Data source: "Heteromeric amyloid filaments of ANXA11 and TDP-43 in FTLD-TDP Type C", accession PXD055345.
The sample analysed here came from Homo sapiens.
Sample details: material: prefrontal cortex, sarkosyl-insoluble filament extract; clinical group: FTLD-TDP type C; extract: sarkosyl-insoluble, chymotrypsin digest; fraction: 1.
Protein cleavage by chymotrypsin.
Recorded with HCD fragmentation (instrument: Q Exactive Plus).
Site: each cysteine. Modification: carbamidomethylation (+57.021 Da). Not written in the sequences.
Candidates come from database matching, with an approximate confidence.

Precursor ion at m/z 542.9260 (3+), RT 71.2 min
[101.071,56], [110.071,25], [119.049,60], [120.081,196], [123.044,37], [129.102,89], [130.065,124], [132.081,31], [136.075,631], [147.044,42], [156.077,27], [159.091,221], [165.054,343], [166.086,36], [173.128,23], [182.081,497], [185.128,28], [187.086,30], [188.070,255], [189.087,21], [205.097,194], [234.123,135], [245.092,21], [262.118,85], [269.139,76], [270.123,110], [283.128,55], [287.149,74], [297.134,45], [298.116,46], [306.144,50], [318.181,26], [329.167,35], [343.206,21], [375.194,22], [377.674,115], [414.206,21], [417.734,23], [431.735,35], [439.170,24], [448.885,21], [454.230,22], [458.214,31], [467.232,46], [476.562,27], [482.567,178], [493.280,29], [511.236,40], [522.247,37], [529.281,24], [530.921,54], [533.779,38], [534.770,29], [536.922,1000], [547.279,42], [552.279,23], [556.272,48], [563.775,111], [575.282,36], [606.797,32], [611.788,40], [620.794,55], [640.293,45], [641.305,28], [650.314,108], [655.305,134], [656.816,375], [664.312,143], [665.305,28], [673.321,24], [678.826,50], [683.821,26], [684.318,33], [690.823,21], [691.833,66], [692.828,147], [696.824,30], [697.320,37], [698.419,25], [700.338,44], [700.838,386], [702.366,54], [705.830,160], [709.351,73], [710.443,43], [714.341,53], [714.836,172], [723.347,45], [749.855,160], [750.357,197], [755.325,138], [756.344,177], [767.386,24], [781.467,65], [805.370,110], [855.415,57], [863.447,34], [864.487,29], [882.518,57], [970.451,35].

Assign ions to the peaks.
  182.081 y1
  283.128 y2
  655.305 y5
  756.344 y6
  855.415 y7
  970.451 y8
  563.775 y9 2+
  656.816 y10 2+
  749.855 y11 2+
  329.167 b4 2+
  723.347 b11 2+
  297.134 b2-H2O
  298.116 b2-NH3
  640.293 b4-NH3
  755.325 b5-NH3
  377.674 b5-H2O 2+
  556.272 b8-NH3 2+
  620.794 b9-NH3 2+
  664.312 b10-NH3 2+
  714.341 b11-H2O 2+
  714.836 b11-NH3 2+
  101.071 a1
  287.149 a2
  536.922 precursor-H2O 3+
  189.087 internal ST
  458.214 internal WRD
  136.075 immonium Y
  159.091 immonium W
  750.357 y11 2+ iso1

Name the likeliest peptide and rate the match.
- QWWRDVTRESTY | near certain, 99%

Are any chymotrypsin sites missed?
2, namely after W2 and W3.

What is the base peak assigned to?
Ion: precursor-H2O 3+. m/z: 536.922. Corresponds to the whole peptide after loss of water.

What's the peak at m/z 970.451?
The ion y8 accounts for m/z 970.451: the last 8 residues (DVTRESTY), charge 1+.

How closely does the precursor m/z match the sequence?
Theoretical m/z 542.9268; mass error -1.5 ppm.